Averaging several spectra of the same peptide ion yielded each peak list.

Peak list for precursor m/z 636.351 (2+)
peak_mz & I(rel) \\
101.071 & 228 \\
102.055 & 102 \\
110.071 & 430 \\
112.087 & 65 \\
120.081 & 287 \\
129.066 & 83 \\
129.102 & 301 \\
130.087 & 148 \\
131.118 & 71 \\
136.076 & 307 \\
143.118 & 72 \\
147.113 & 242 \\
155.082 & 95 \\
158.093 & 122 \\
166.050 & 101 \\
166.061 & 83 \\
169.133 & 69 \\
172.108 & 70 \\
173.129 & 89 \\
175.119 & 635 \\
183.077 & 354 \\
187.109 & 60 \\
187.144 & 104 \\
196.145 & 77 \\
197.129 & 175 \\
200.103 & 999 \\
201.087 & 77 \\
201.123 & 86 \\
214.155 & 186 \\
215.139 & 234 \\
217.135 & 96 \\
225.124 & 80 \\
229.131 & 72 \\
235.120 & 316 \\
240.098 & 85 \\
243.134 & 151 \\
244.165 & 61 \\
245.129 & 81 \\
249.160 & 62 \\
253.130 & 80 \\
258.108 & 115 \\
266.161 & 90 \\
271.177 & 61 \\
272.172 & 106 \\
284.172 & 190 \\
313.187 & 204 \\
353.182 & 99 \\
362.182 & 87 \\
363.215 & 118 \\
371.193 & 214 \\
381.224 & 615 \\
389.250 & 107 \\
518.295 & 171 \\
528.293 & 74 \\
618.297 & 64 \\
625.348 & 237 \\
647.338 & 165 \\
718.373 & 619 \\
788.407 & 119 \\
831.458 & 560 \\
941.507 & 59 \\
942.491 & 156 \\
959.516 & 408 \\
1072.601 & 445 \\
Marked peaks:
| m/z | ion |
|---|---|
| 175.12 | y1 +R |
| 389.25 | y3 +TL |
| 518.30 | y4 +E |
| 647.34 | y5 +E |
| 718.37 | y6 +A |
| 831.46 | y7 +I |
| 959.52 | y8 +Q |
| 1072.60 | y9 +L |
| 200.10 | b2 +AQ |
| 313.19 | b3 +L |
| 158.09 | y1-NH3 |
| 271.18 | y2-NH3 |
| 941.51 | y8-H2O |
| 942.49 | y8-NH3 |
| 528.29 | y9-NH3++ |
| 183.08 | b2-NH3 |
| 172.11 | a2 |
| 187.14 | internal-TL-CO |
| 197.13 | internal-TL-H2O |
| 201.09 | internal-AE |
| 215.14 | internal-TL |
| 101.07 | imm Q |
| 102.06 | imm E |
| 112.09 | imm R-NH3 |
Proposed peptide: AQLQIAEETLR 99%
PTMs: none; From protein: Cation efflux system protein CusC (cusC, P77211); Protein positions: 181-191; Organism: Escherichia coli

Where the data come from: The material is from Escherichia coli. Fragmentation was carried out by HCD.